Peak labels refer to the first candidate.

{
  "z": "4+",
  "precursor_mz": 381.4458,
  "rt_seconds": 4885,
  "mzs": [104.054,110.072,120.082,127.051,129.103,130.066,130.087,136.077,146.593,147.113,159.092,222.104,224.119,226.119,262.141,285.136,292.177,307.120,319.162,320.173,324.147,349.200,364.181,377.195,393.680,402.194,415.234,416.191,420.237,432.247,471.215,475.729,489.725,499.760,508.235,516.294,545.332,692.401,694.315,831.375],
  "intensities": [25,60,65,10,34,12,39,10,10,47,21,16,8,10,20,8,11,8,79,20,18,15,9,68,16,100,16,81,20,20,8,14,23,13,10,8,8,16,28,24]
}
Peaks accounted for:
y1	147.113
y2	262.141
y3	319.162
y4	432.247
y5	545.332
y6	692.401
y7²⁺	415.234
b2	320.173
b3	377.195
b4	508.235
b5	694.315
b6	831.375
b6²⁺	416.191
b7²⁺	489.725
y1-H2O	129.103
y1-NH3	130.087
y8-NH3²⁺	499.760
a2	292.177
a3	349.200
internal HF	285.136
internal WH	324.147
internal WHF	471.215
immonium M	104.054
immonium H	110.072
immonium F	120.082
immonium Y	136.077
immonium W	159.092
Possible sequences:
1. RYGMWHFLLGDK (99%)
Error: -0.7 ppm | Protein match: NADH dehydrogenase [ubiquinone] 1 alpha subcomplex subunit 10, mitochondrial (NDUFA10, O95299) | Position in protein: 37-48 | Taxon: Homo sapiens

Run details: The specimen is from Homo sapiens. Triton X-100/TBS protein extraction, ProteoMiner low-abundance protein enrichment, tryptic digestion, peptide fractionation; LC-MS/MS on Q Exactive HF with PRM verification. Sample conditions: material: bladder tissue; method: LC-MS/MS, Q Exactive HF. Fragmentation was done with HCD.